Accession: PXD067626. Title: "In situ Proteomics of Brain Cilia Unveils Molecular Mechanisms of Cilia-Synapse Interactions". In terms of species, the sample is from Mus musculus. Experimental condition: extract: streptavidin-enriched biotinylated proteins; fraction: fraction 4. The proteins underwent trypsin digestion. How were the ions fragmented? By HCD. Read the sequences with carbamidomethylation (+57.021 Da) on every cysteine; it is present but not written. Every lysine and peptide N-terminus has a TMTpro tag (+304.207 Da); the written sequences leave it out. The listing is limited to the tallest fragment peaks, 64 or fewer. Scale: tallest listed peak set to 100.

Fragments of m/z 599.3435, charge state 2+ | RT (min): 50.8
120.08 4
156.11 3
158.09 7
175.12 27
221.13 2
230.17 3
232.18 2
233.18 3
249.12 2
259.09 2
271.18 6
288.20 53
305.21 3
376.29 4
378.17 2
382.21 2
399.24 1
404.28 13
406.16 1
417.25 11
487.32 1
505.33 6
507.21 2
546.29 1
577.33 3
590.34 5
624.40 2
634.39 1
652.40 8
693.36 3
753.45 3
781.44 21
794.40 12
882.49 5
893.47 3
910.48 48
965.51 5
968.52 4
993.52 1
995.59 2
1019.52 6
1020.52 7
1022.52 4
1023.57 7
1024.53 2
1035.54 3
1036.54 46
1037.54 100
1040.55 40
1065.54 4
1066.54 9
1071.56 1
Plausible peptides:
1. VTFEELR - 99%
Formula: C48[13C]7H89N11[15N]2O16
Theoretical neutral mass: 1196.6726 Da
Explained intensity: 51%
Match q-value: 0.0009
Species: Mus musculus
Precursor neutral mass: 1196.672 Da
Stretches of unproven order: none
Ion assignments: 120.08 imm. F | 158.09 y(1)-NH3 | 175.12 y(1) | 221.13 internal TF-CO | 249.12 internal TF | 259.09 internal EE | 271.18 y(2)-NH3 | 288.20 y(2) | 305.21 whole tag | 376.29 a(1) | 378.17 internal TFE | 399.24 y(3)-H2O | 404.28 b(1) | 406.16 internal FEE | 417.25 y(3) | 487.32 b(2)-H2O | 505.33 b(2) | 507.21 internal TFEE | 546.29 y(4) | 590.34 prec-H2O²⁺ | 624.40 a(3) | 634.39 b(3)-H2O | 652.40 b(3) | 693.36 y(5) | 753.45 a(4) | 781.44 b(4) | 794.40 y(6) | 882.49 a(5) | 910.48 b(5) | 1023.57 b(6)